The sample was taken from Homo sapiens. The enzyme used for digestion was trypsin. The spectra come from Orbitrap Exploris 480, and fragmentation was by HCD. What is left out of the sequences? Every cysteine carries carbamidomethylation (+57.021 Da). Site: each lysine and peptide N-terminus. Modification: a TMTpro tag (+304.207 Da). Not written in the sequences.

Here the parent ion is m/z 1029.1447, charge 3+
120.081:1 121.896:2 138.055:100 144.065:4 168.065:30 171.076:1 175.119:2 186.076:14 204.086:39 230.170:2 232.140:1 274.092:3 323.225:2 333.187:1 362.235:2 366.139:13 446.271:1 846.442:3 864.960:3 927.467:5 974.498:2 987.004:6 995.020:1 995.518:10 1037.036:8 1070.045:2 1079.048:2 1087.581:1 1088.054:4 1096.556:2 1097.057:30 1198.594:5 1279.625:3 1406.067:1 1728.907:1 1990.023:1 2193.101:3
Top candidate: FN[+1095.3966]SSYLQGTNQITGR - 90%
PTMs: an N-glycan of composition HexNAc3Hex3 on N2
Mass error: -2.7 ppm
Matched intensity: 85%
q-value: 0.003
Protein: Apolipoprotein B-100 (APOB, P04114)
Species: Homo sapiens
Order not shown by the fragments: F1-Y5, G8-Q11
Peak assignments: 175.119 y1 | 232.140 y2 | 333.187 y3 | 446.271 y4 | 846.442 y8 | 974.498 y9 | 1087.581 y10 | 138.055 HexNAc fragment | 144.065 HexNAc fragment | 168.065 HexNAc-2H2O | 186.076 HexNAc-H2O | 204.086 HexNAc | 366.139 HexHexNAc | 995.518 Y0^2 | 1097.057 Y1^2 | 1198.594 Y2^2 | 1279.625 Y3^2 | 1990.023 Y0 | 2193.101 Y1 | 120.081 imm(F)